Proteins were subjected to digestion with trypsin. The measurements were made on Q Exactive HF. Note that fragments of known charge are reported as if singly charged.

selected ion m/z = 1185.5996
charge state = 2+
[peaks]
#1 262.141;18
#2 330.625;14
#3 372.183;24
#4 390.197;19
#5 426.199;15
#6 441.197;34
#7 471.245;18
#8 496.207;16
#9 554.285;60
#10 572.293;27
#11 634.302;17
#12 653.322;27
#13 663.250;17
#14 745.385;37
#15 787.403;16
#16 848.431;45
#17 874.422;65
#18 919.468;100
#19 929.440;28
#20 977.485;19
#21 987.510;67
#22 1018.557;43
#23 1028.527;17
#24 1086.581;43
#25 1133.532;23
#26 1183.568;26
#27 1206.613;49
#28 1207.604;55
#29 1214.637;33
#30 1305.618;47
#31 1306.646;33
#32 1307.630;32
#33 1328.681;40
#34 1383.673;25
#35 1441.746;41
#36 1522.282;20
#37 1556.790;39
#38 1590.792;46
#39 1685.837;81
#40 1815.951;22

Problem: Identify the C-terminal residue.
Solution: K, that is, lysine.

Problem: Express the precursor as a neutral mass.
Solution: Subtract 1.00728 from the m/z and multiply the result by 2: 2369.185 Da.

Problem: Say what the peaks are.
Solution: 390.197 = y3; 441.197 = b4-H2O; 471.245 = int(LLED); 554.285 = b5-H2O; 572.293 = b5; 745.385 = y6; 874.422 = y7; 929.440 = b8; 987.510 = y8; 1086.581 = y9; 1214.637 = y10; 1328.681 = y11; 1441.746 = y12; 1556.790 = y13; 1685.837 = y14

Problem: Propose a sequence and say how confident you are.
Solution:
- EEISLLEDLNQVIENQLENK, 0.99

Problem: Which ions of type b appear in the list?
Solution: b5 and b8.